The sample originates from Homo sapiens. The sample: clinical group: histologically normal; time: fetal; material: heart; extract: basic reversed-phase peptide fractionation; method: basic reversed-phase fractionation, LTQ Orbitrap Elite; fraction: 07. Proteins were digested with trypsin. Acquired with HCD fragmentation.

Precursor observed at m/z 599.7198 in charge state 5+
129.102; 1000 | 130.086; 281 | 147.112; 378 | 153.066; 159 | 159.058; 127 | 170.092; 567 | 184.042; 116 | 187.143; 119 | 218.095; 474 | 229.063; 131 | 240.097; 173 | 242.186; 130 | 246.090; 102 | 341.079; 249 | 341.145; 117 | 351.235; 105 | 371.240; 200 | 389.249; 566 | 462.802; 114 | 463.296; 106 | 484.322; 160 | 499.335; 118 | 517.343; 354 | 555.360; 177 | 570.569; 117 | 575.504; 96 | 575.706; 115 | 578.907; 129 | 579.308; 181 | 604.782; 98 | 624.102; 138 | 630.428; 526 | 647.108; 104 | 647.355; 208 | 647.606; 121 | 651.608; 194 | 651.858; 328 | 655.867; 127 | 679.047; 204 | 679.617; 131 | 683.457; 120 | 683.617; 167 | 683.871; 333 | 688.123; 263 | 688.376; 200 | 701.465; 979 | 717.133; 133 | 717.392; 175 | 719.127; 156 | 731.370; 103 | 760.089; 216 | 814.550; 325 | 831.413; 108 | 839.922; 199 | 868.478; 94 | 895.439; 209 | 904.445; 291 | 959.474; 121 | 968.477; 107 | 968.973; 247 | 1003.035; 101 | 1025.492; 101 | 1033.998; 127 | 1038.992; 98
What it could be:
  NMEQ(deam)TIKDLQHRLDEAEQIALKGGKK: 0.30
  NMEQTIKDLQ(deam)HRLDEAEQIALKGGKK: 0.25
  NMEQTIKDLQHRLDEAEQ(deam)IALKGGKK: 0.20
  NMEQTIKDLQHRLDEAEQIALKGGKK at M+1: 0.10
Measured neutral mass: 2993.563 Da
Annotated peaks, taking the likeliest candidate:
129.102; 1000 [y1-H2O] | 130.086; 281 [y1-NH3] | 147.112; 378 [y1] | 153.066; 159 [unknown] | 159.058; 127 [unknown] | 170.092; 567 [unknown] | 184.042; 116 [unknown] | 187.143; 119 [unknown] | 218.095; 474 [a2] | 229.063; 131 [b2-NH3] | 240.097; 173 [unknown] | 242.186; 130 [unknown] | 246.090; 102 [b2] | 341.079; 249 [unknown] | 341.145; 117 [unknown] | 351.235; 105 [y7++] | 371.240; 200 [y4-H2O] | 389.249; 566 [y4] | 462.802; 114 [unknown] | 463.296; 106 [y9-NH3++] | 484.322; 160 [unknown] | 499.335; 118 [unknown] | 517.343; 354 [y5] | 555.360; 177 [unknown] | 570.569; 117 [unknown] | 575.504; 96 [unknown] | 575.706; 115 [unknown] | 578.907; 129 [unknown] | 579.308; 181 [unknown] | 604.782; 98 [unknown] | 624.102; 138 [unknown] | 630.428; 526 [y6] | 647.108; 104 [unknown] | 647.355; 208 [unknown] | 647.606; 121 [unknown] | 651.608; 194 [unknown] | 651.858; 328 [unknown] | 655.867; 127 [unknown] | 679.047; 204 [unknown] | 679.617; 131 [unknown] | 683.457; 120 [unknown] | 683.617; 167 [unknown] | 683.871; 333 [unknown] | 688.123; 263 [unknown] | 688.376; 200 [unknown] | 701.465; 979 [y7] | 717.133; 133 [unknown] | 717.392; 175 [unknown] | 719.127; 156 [unknown] | 731.370; 103 [unknown] | 760.089; 216 [unknown] | 814.550; 325 [y8] | 831.413; 108 [unknown] | 839.922; 199 [unknown] | 868.478; 94 [unknown] | 895.439; 209 [unknown] | 904.445; 291 [unknown] | 959.474; 121 [unknown] | 968.477; 107 [unknown] | 968.973; 247 [unknown] | 1003.035; 101 [unknown] | 1025.492; 101 [unknown] | 1033.998; 127 [unknown] | 1038.992; 98 [unknown]